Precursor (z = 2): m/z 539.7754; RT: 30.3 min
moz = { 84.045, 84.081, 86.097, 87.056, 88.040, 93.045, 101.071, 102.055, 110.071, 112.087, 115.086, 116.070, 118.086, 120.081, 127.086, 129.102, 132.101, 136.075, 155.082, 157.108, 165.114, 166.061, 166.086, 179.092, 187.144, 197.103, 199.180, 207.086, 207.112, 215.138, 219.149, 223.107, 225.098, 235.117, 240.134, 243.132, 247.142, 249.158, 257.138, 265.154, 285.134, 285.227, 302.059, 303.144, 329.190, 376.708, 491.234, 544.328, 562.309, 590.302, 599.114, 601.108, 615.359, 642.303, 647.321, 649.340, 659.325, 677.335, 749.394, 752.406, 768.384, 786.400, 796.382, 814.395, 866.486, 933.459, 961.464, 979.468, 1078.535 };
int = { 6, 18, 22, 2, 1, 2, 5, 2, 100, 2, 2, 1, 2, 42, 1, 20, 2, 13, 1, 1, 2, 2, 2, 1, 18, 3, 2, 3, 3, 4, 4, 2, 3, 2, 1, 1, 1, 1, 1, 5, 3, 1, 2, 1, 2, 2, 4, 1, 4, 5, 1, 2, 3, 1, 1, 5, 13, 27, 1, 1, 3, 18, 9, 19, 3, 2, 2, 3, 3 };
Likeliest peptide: RYGNVSHFV
Match confidence: 0.99
PTMs: none | Calculated mass: 1077.5356 Da | Precursor error: +0.6 ppm | Intensity explained: 64% | Bonds covered: 5 of 8 | Protein: Histone-lysine N-methyltransferase SUV39H2 (SUV39H2, Q9H5I1) | Protein positions: 321-329 | Observed mass: 1077.536 Da
Matched peaks: imm(N) (87.056), imm(H) (110.071), imm(R-NH3) (112.087), y1 (118.086), imm(F) (120.081), imm(Y) (136.075), internal SH-CO (197.103), internal SH-H2O (207.086), internal SH (225.098), y2-H2O (247.142), internal HF-CO (257.138), y2 (265.154), internal HF (285.134), b2-NH3 (303.144), b4 (491.234), a5 (562.309), b5 (590.302), a6 (649.340), b6-H2O (659.325), b6 (677.335), a7 (786.400), b7-H2O (796.382), b7 (814.395), b8 (961.464), parent (1078.535)

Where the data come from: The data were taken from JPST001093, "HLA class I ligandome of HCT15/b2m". The sample was taken from Homo sapiens. HLA class I complexes immunoprecipitated from cells with W6/32 antibody; bound peptides eluted and analysed by LC-MS/MS on a Q Exactive. No protease was added before measurement. The experiment used Q Exactive as its mass spectrometer.